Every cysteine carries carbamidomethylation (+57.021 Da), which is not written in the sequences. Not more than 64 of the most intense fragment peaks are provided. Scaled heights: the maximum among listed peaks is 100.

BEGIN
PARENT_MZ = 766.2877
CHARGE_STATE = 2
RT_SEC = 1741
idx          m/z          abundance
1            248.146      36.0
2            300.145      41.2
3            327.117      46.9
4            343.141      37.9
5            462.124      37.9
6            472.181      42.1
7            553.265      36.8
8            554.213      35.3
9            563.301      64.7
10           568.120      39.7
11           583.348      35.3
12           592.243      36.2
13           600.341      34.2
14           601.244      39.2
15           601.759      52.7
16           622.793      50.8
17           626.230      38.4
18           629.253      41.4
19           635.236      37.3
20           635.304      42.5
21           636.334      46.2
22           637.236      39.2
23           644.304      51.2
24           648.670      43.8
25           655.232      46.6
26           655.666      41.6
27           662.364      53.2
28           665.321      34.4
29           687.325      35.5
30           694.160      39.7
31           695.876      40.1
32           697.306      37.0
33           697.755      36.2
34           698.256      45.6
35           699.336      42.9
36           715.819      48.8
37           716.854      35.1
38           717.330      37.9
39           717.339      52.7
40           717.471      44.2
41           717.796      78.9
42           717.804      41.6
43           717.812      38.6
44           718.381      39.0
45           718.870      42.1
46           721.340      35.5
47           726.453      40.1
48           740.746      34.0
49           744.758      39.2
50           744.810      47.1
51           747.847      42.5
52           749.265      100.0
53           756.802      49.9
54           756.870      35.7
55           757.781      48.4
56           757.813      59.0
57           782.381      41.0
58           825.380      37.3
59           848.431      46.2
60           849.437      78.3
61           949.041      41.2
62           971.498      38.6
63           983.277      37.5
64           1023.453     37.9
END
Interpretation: HKDY(ph)Y(ph)DDLFR (possible, 60%)
Measured neutral mass: 1530.561 Da
Peaks accounted for: b2-H2O (248.146), y5 (665.321), y9 2+ (697.755), y9 2+ 13C (698.256), precursor-NH3 2+ (757.781)

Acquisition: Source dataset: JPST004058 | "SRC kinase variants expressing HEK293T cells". Sample source (organism): Homo sapiens. Recorded for this sample: strain: HEK293T; material: cell lysate; extract: TiO2 phosphopeptide enrichment. Protease: trypsin.